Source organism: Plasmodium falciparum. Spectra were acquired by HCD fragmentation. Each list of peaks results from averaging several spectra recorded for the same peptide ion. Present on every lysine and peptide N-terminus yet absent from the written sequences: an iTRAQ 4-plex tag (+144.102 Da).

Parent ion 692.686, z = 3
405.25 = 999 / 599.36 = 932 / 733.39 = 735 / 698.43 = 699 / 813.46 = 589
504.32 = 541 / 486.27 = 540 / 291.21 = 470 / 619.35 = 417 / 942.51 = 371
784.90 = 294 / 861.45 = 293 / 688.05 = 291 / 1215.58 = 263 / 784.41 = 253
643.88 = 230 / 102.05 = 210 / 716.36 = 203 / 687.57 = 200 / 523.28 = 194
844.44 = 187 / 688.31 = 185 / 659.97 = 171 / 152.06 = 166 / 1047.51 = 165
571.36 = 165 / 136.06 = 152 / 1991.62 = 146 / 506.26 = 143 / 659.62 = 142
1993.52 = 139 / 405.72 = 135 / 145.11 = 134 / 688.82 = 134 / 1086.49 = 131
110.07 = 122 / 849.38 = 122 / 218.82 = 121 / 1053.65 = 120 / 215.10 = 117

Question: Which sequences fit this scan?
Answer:
1. LNNIVDESGEQNDVNK (99%)

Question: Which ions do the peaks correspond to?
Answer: {"405.25": "y2", "599.36": "b4", "733.39": "y5", "698.43": "b5", "813.46": "b6", "504.32": "y3", "486.27": "b3", "291.21": "y1", "619.35": "y4", "942.51": "b7", "861.45": "y6", "1215.58": "b10", "102.05": "immonium E", "716.36": "y5-17", "844.44": "y6-17", "1047.51": "y8", "571.36": "a4", "145.11": "tag ion", "215.10": "int(VD)"}

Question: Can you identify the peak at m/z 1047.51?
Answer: m/z 1047.51 corresponds to y8, i.e. the last 8 residues (GEQNDVNK), charge 1+.

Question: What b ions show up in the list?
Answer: b3, b4, b5, b6, b7 and b10.

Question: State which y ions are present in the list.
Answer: y1, y2, y3, y4, y5, y6 and y8.